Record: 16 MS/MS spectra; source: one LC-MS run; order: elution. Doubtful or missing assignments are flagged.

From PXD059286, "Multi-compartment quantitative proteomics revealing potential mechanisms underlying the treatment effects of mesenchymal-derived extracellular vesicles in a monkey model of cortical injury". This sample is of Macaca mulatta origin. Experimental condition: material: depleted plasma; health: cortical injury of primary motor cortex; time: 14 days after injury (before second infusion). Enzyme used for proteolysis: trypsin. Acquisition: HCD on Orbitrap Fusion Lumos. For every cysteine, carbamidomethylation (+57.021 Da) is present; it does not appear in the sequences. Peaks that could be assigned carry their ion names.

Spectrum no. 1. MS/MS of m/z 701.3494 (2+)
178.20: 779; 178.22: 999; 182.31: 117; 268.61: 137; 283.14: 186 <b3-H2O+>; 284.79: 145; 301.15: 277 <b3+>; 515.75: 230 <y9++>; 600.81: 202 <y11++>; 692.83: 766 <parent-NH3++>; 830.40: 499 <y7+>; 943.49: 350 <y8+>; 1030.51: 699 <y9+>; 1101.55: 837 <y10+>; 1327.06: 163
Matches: {"NSVASISTCHGLR": "90%"}
Modifications: only the fixed ones | Formula: C56H96N20O20S | Error: +0.9 ppm | Bonds covered: 5 of 12 | Neutral mass: 1400.684 Da

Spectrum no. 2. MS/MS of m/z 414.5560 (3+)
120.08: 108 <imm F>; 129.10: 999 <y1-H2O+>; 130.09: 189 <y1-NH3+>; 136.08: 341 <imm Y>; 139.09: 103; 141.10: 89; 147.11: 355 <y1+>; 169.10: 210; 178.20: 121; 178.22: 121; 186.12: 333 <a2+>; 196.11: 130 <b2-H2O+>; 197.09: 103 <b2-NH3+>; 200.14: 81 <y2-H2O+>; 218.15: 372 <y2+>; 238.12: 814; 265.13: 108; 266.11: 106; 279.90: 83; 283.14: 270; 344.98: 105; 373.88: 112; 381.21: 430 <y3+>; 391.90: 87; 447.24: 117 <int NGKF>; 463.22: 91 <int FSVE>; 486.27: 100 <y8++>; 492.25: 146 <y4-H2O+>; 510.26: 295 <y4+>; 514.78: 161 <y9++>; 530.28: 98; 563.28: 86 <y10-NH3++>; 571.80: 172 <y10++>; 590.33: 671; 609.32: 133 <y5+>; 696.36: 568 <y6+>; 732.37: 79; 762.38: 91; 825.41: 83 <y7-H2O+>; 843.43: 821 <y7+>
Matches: {"VNGKFSVEYAK": "99%"}
Modifications: none | Formula: C57H88N14O17 | Error: +0.8 ppm | Bonds covered: 10 of 10 | Neutral mass: 1240.646 Da

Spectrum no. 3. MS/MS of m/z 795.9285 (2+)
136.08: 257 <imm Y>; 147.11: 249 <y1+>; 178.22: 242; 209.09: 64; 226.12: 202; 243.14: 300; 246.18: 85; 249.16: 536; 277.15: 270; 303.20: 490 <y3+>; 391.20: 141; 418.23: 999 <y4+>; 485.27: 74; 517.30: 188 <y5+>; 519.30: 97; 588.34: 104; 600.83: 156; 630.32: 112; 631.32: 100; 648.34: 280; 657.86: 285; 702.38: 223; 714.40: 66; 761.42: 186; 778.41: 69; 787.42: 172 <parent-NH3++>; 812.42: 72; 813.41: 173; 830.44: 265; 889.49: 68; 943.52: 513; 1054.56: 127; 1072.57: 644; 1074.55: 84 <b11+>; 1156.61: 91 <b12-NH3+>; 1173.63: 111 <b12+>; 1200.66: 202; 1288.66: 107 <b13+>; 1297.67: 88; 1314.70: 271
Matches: {"GAGIKQIYAGDVDVGK": "90%"}
Modifications: none | Formula: C70H115N19O23 | Error: +0.7 ppm | Bonds covered: 4 of 15 | Neutral mass: 1589.842 Da

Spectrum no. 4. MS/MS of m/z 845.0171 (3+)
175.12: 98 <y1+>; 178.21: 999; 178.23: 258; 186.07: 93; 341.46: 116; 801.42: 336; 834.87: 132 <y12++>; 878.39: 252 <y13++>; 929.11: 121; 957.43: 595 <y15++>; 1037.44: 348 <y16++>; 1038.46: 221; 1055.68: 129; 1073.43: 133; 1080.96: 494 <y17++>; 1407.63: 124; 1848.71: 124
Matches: {"ADGESCSASMMYQEGKFCYRR": "90%"}
Modifications: only the fixed ones | Formula: C103H157N31O36S4 | Error: +0.2 ppm | Bonds covered: 6 of 20 | Neutral mass: 2532.029 Da

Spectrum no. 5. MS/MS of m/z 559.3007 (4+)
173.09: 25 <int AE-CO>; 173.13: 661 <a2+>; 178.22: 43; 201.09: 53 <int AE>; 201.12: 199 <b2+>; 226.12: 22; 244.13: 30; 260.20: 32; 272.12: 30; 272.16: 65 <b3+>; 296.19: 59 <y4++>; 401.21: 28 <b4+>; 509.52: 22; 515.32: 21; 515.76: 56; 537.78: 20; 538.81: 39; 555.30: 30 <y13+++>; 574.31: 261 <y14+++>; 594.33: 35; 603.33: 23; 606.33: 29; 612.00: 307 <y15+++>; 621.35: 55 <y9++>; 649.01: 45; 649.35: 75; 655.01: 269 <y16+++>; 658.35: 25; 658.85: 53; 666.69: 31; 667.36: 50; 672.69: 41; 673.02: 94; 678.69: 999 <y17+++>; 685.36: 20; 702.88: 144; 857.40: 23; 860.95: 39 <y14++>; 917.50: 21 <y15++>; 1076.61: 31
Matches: {"SLAELGGHLDRHVEEFRLR": "90%"}
Modifications: none | Formula: C97H156N32O29 | Error: +0.9 ppm | Bonds covered: 7 of 18 | Neutral mass: 2233.174 Da

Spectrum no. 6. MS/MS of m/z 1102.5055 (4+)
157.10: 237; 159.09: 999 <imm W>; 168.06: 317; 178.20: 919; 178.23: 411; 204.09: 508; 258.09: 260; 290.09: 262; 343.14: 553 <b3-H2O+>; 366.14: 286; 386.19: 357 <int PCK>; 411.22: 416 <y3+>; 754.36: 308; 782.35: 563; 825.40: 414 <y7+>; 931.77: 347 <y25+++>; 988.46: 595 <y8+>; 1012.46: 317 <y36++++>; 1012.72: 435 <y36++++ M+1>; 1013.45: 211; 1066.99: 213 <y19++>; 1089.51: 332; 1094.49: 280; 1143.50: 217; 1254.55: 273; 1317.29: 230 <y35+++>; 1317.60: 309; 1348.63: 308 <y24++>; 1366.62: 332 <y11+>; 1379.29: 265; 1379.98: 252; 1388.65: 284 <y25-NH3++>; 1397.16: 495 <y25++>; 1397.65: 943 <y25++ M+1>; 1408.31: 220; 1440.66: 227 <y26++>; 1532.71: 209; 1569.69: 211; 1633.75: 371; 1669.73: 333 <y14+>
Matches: {"WSSPPQCEGLPCKSPPEISHGVVAHTSDSYQYGEEVTYK": "90%"}
Modifications: only the fixed ones | Formula: C193H284N50O65S2 | Error: +0.7 ppm | Bonds covered: 11 of 38 | Neutral mass: 4405.993 Da

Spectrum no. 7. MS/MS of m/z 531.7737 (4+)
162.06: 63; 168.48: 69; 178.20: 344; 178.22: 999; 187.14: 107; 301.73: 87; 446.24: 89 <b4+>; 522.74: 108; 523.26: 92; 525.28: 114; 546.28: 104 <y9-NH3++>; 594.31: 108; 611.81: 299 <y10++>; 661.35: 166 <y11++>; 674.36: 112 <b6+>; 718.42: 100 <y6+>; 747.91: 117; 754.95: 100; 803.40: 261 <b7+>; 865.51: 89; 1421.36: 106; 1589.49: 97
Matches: {"M[+15.9949]KGLIDEVNQDFTSRINK": "90%"}
Modifications: oxidation on M1 | Formula: C90H150N26O31S | Error: -1.1 ppm | Bonds covered: 5 of 17 | Neutral mass: 2123.066 Da

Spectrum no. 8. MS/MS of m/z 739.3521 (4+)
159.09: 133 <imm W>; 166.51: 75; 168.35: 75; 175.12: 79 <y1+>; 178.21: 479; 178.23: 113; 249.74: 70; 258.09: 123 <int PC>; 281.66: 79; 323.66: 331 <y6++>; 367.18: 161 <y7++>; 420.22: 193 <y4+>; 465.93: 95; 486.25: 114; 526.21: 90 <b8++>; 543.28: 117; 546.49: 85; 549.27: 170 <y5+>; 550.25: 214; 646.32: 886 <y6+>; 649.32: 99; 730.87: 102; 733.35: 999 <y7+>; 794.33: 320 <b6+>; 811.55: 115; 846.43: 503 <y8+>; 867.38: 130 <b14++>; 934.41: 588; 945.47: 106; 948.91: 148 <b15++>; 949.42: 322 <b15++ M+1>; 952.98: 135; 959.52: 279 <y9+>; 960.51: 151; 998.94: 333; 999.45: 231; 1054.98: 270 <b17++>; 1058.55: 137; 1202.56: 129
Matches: {"CKSWMTPCPEEKAQYVLISPEASSR": "90%"}
Modifications: only the fixed ones | Formula: C127H200N34O41S3 | Error: +0.7 ppm | Bonds covered: 11 of 24 | Neutral mass: 2953.379 Da

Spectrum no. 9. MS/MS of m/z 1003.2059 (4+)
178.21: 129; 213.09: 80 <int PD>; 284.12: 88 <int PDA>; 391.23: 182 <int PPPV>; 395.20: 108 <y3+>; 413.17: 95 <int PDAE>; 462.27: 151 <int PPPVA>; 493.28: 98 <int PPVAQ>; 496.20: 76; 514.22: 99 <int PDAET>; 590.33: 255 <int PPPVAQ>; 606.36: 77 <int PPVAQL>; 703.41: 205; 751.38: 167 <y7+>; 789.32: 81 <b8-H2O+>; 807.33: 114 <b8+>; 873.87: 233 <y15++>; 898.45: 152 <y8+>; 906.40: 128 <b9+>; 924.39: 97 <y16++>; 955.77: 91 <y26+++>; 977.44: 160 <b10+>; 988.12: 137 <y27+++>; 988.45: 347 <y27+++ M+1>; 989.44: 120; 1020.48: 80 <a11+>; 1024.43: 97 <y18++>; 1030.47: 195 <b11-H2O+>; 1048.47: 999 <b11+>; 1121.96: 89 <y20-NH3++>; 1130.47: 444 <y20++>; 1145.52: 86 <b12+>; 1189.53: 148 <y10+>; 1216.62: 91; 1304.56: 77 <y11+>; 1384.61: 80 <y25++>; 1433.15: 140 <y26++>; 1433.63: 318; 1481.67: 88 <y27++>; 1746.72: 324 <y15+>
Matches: {"KCSGTEGSVAAPPPVAQLPDAETPSEEDCMFGNGKGYR": "90%"}
Modifications: only the fixed ones | Formula: C168H261N47O61S3 | Error: +0.4 ppm | Bonds covered: 15 of 37 | Neutral mass: 4008.794 Da

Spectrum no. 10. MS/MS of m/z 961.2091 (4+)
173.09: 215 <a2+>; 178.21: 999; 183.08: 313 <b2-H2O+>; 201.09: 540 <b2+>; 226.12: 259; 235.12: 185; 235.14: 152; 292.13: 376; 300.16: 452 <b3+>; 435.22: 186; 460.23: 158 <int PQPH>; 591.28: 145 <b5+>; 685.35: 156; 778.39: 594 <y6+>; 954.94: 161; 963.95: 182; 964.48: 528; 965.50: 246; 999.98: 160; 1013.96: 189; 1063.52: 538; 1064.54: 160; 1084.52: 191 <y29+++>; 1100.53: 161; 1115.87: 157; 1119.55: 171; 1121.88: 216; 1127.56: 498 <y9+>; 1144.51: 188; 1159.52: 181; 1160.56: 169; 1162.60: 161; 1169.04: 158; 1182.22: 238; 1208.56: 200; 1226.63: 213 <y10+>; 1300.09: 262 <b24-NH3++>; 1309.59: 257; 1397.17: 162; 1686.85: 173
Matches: {"EAVYQPQPHPQPAPYGHCVTDSGVVYSVGM[+15.9949]QWLK": "60%", "none of these": "40%"}
Neutral mass: 3840.807 Da

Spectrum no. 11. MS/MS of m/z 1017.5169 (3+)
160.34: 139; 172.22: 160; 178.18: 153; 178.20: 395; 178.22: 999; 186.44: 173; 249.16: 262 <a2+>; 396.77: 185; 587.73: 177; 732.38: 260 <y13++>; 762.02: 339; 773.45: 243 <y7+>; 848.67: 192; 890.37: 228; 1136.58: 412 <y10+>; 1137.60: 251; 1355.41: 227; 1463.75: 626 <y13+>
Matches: {"YLEEQLTNLIQNQPETPEHPEVTSLK": "60%", "none of these": "40%"}
Neutral mass: 3049.529 Da

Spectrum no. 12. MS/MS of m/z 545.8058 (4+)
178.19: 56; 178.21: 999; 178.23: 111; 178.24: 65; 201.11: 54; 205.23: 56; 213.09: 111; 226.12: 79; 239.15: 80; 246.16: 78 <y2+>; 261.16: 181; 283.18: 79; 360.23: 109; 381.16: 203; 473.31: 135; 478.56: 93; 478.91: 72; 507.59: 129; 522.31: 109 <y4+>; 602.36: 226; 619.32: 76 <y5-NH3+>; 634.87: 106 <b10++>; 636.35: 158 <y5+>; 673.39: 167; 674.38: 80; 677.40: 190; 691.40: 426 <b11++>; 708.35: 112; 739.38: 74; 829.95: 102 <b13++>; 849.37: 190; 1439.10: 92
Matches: {"RFEQLELRPVLYNYLAR": "90%"}
Modifications: none | Formula: C101H158N28O26 | Error: +1.8 ppm | Bonds covered: 5 of 16 | Neutral mass: 2179.194 Da

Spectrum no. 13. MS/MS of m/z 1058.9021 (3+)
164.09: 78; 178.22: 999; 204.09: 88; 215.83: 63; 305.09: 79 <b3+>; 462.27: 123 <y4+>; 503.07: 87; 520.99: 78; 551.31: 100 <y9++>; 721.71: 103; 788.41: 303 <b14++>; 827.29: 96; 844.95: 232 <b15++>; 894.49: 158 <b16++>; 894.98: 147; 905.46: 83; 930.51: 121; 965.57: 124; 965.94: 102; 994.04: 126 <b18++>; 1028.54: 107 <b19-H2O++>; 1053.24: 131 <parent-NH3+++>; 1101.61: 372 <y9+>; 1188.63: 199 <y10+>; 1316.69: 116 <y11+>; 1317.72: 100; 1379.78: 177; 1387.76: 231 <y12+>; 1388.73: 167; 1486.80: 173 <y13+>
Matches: {"SCGLHQLLRGPEVQLVAQSPWLKDSLSR": "90%"}
Modifications: only the fixed ones | Formula: C139H228N42O41S | Error: +2.4 ppm | Bonds covered: 8 of 27 | Neutral mass: 3173.684 Da

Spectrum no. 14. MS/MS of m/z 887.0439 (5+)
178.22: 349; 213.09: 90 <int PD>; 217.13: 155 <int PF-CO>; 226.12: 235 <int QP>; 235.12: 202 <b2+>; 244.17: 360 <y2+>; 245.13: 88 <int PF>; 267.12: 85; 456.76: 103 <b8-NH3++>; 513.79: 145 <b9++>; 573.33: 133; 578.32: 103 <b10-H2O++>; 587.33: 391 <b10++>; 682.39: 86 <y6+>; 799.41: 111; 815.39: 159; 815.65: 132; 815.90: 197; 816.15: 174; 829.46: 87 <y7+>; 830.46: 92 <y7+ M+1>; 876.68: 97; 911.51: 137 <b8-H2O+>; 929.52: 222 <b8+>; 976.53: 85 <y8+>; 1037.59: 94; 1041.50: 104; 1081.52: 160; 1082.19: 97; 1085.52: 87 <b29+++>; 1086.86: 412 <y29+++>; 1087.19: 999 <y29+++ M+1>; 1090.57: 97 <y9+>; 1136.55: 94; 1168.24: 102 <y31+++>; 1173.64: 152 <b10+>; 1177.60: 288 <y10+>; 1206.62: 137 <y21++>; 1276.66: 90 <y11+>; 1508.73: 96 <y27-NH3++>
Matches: {"HPLKPDIQPFPQSASESCPGKFKSEFSQVSNFFTHSLPK": "90%"}
Modifications: only the fixed ones | Formula: C202H300N52O59S | Error: +0.8 ppm | Bonds covered: 12 of 38 | Neutral mass: 4430.183 Da

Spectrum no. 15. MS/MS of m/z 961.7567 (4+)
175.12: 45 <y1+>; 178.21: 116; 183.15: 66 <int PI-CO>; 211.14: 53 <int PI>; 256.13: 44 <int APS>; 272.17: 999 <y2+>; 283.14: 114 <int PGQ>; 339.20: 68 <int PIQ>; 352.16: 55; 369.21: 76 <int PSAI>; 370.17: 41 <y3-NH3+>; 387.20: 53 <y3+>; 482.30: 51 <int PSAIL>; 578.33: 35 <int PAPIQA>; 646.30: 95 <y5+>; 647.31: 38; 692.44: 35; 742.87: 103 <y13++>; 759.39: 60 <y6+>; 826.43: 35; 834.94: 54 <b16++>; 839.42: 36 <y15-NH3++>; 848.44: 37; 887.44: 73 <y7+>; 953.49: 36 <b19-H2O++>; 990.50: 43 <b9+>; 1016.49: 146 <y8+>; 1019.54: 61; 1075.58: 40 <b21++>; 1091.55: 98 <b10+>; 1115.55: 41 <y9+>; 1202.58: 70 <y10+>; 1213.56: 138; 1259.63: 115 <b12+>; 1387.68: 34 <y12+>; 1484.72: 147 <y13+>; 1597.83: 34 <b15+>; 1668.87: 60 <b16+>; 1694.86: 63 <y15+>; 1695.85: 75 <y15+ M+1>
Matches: {"IKEATM[+15.9949]TAQTPAPIQAPSAILPLPGQSVEQLCVDPR": "90%"}
Modifications: oxidation on M6 | Formula: C167H279N45O54S2 | Error: +1.7 ppm | Bonds covered: 17 of 35 | Neutral mass: 3842.998 Da

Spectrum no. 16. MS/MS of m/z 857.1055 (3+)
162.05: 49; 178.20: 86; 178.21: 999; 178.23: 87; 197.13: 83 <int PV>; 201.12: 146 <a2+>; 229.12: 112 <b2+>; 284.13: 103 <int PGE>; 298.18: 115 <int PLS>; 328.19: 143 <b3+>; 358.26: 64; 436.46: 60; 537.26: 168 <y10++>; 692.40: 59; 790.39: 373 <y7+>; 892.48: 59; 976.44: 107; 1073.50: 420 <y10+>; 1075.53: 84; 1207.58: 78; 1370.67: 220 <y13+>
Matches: {"DIVMTQTPLSLPVTPGEPASISCR": "90%"}
Modifications: only the fixed ones | Formula: C110H185N29O37S2 | Error: +0.7 ppm | Bonds covered: 5 of 23 | Neutral mass: 2568.295 Da